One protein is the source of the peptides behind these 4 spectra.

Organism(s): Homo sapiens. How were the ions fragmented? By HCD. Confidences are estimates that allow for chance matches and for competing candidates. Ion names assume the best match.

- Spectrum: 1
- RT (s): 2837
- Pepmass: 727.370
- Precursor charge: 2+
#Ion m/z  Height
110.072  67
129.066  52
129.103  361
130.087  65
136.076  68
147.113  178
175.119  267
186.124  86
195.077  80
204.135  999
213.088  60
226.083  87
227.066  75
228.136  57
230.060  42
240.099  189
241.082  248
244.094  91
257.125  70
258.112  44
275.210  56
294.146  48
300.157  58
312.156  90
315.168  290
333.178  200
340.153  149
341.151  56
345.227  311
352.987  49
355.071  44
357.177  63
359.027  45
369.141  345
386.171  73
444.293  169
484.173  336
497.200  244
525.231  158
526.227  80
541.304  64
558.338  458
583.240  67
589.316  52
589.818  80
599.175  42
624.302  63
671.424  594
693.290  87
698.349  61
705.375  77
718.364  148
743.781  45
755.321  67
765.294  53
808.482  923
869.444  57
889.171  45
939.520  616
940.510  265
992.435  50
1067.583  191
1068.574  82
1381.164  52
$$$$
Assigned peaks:
| m/z | ion |
|---|---|
| 175.119 | y1+ |
| 345.227 | y3+ |
| 444.293 | y4+ |
| 558.338 | y5+ |
| 671.424 | y6+ |
| 808.482 | y7+ |
| 939.520 | y8+ |
| 1067.583 | y9+ |
| 541.304 | y5-NH3+ |
| 589.818 | y10-NH3++ |
| 241.082 | b2-H2O+ |
| 369.141 | b3-H2O+ |
| 497.200 | b4-H2O+ |
| 765.294 | b6-H2O+ |
| 992.435 | b8-H2O+ |
| 718.364 | prec-H2O++ |
| 228.136 | int LN |
| 240.099 | int EQ-H2O |
| 257.125 | int QQ |
| 258.112 | int EQ |
| 386.171 | int EQQ |
| 110.072 | imm(H) |
Matches:
#1 EEQQMHLNVGLR: almost certain, 98%

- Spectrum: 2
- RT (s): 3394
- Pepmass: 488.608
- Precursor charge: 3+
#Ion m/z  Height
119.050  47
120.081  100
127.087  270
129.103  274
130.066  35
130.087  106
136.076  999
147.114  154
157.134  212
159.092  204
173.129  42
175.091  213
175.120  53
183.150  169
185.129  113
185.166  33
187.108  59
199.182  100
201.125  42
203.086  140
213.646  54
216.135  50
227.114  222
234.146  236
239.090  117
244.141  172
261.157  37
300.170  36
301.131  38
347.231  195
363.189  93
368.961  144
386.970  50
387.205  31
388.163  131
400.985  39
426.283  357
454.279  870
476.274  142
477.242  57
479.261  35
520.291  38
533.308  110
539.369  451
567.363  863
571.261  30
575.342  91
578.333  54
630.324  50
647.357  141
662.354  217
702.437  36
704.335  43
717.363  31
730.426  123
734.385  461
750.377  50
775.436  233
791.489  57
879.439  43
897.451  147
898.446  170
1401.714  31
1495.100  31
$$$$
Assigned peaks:
| m/z | ion |
|---|---|
| 147.114 | y1+ |
| 234.146 | y2+ |
| 347.231 | y3+ |
| 533.308 | y4+ |
| 647.357 | y5+ |
| 734.385 | y6+ |
| 897.451 | y7+ |
| 244.141 | b2+ |
| 454.279 | b4+ |
| 567.363 | b5+ |
| 730.426 | b6+ |
| 129.103 | y1-H2O+ |
| 130.087 | y1-NH3+ |
| 216.135 | y2-H2O+ |
| 630.324 | y5-NH3+ |
| 717.363 | y6-NH3+ |
| 879.439 | y7-H2O+ |
| 227.114 | b2-NH3+ |
| 426.283 | a4+ |
| 539.369 | a5+ |
| 702.437 | a6+ |
| 173.129 | int LS-CO |
| 201.125 | int LS |
| 300.170 | int WL |
| 301.131 | int NW |
| 387.205 | int WLS |
| 388.163 | int SNW |
| 136.076 | imm(Y) |
| 159.092 | imm(W) |
Matches:
#1 SRPILYSNWLSK: almost certain, 99%

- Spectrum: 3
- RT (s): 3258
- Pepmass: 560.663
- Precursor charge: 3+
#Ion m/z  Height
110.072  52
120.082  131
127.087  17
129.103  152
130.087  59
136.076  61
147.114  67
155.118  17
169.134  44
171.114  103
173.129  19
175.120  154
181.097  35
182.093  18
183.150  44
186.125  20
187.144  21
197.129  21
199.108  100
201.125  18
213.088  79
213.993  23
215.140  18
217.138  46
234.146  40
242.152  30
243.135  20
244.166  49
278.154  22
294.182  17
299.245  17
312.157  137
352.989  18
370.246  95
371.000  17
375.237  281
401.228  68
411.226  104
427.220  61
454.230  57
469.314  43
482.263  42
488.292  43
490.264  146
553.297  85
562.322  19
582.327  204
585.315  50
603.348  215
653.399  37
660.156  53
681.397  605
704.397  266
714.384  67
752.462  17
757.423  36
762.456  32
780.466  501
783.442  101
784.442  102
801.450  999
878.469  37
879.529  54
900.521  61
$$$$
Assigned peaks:
| m/z | ion |
|---|---|
| 175.120 | y1+ |
| 375.237 | y3+ |
| 490.264 | y4+ |
| 603.348 | y5+ |
| 704.397 | y6+ |
| 801.450 | y7+ |
| 401.228 | y7++ |
| 900.521 | y8+ |
| 370.246 | b4+ |
| 582.327 | b6+ |
| 681.397 | b7+ |
| 780.466 | b8+ |
| 879.529 | b9+ |
| 783.442 | y7-H2O+ |
| 762.456 | b8-H2O+ |
| 653.399 | a7+ |
| 169.134 | int VP-CO |
| 171.114 | int VA |
| 173.129 | int TV-CO |
| 181.097 | int PT-H2O |
| 187.144 | int TL-CO |
| 197.129 | int VP |
| 199.108 | int PT |
| 201.125 | int TV |
| 213.088 | int PD |
| 215.140 | int TL |
| 242.152 | int VAA |
| 312.157 | int PDV |
| 411.226 | int PDVV |
| 427.220 | int PTLD |
| 784.442 | y7-H2O+ iso1 |
Matches:
#1 KVAAPDVVVPTLDTVR: almost certain, 99%

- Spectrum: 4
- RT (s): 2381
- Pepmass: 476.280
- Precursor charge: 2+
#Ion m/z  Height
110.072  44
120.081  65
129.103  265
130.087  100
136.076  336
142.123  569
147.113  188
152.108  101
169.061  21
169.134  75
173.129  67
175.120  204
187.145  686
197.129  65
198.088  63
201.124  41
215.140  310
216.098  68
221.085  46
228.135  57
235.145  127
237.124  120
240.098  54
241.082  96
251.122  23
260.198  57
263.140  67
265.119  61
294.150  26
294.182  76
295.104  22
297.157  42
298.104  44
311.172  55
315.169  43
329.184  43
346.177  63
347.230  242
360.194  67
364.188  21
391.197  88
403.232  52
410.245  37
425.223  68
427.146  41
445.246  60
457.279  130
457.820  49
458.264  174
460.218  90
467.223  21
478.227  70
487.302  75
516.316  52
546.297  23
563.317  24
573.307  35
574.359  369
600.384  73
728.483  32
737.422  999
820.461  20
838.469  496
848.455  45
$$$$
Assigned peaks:
| m/z | ion |
|---|---|
| 147.113 | y1+ |
| 260.198 | y2+ |
| 347.230 | y3+ |
| 574.359 | y5+ |
| 737.422 | y6+ |
| 838.469 | y7+ |
| 215.140 | b2+ |
| 129.103 | y1-H2O+ |
| 130.087 | y1-NH3+ |
| 457.279 | y4-H2O+ |
| 458.264 | y4-NH3+ |
| 820.461 | y7-H2O+ |
| 197.129 | b2-H2O+ |
| 360.194 | b3-H2O+ |
| 187.145 | a2+ |
| 173.129 | int SL-CO |
| 198.088 | int QS-H2O |
| 201.124 | int SL |
| 216.098 | int QS |
| 228.135 | int VQ |
| 235.145 | int YV-CO |
| 237.124 | int TY-CO |
| 263.140 | int YV |
| 265.119 | int TY |
| 297.157 | int VQS-H2O |
| 311.172 | int QSL-H2O |
| 315.169 | int VQS |
| 329.184 | int QSL |
| 346.177 | int TYV-H2O |
| 364.188 | int TYV |
| 391.197 | int YVQ |
| 136.076 | imm(Y) |
Matches:
#1 ITYVQSLK: almost certain, 99%

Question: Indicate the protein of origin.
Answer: Cytoplasmic dynein 1 heavy chain 1 (DYNC1H1, Q14204).